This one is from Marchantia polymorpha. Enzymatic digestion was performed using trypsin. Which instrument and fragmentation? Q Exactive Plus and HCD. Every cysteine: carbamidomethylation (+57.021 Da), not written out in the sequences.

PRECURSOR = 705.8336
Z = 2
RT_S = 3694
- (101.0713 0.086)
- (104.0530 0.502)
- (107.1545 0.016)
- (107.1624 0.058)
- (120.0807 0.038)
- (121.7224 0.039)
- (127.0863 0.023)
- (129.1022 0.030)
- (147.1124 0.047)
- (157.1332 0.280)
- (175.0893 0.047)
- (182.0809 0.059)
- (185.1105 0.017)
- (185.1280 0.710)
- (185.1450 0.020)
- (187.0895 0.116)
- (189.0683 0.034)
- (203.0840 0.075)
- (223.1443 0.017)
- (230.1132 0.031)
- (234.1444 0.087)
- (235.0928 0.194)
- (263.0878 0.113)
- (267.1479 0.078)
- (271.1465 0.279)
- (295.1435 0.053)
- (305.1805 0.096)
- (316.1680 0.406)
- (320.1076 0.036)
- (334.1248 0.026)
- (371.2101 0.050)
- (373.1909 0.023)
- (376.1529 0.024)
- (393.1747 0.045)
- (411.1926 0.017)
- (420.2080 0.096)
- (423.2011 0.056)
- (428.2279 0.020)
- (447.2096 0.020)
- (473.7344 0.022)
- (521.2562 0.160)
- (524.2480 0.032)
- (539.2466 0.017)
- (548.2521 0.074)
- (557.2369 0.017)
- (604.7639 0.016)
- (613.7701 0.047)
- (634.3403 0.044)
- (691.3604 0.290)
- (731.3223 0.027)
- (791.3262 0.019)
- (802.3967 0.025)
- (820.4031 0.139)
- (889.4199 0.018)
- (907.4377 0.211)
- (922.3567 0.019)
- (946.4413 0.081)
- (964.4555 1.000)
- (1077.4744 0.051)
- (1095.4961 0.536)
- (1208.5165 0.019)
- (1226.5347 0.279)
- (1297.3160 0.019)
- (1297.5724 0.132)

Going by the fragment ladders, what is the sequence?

At charge 2+, a precursor m/z of 705.8336 gives a neutral mass of 1409.653 Da.

For the y series, read from the C-terminus and start from water plus a proton (19.018):
y1 147.1124: +128.0946 = K
y2 234.1444: +87.0320 = S
y3 305.1805: +71.0361 = A
y4 420.2080: +115.0275 = D
y5 521.2562: +101.0482 = T
y6 634.3403: +113.0841 = L/I
y7 691.3604: +57.0201 = G
y8 820.4031: +129.0427 = E
y9 907.4377: +87.0346 = S
y10 964.4555: +57.0178 = G
y11 1095.4961: +131.0406 = M
y12 1226.5347: +131.0386 = M
y13 1297.5724: +71.0377 = A
Remainder from the last y ion to MH+: 113.09 = L/I

With a proton (1.007) as the starting point, the b ladder from the N-terminus reads:
b2 185.1280: +184.1207 = a gap that could be A + L/I
b3 316.1680: +131.0400 = M
b4 447.2096: +131.0416 = M

The peptide that matches is IAMMGSEGLTDASK, with a calculated mass of 1409.653 Da. Note that the steps do not separate L from I.

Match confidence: confident
Fragment ions:
mz,ion
964.4555,y10
185.1280,b2
1095.4961,y11
104.0530,immonium M
316.1680,b3
691.3604,y7
157.1332,a2
1226.5347,y12
907.4377,y9
235.0928,int MM-CO
521.2562,y5
820.4031,y8
1297.5724,y13
263.0878,int MM
420.2080,y4
305.1805,y3
234.1444,y2
946.4413,y10-H2O
203.0840,int AM
548.2521,y11++
147.1124,y1
175.0893,int AM-CO
613.7701,y12++
634.3403,y6
320.1076,int MMG
189.0683,int MG
129.1022,y1-H2O
334.1248,int AMM
802.3967,y8-H2O
447.2096,b4
1208.5165,y12-H2O
889.4199,y9-H2O
539.2466,y11-H2O++
604.7639,y12-H2O++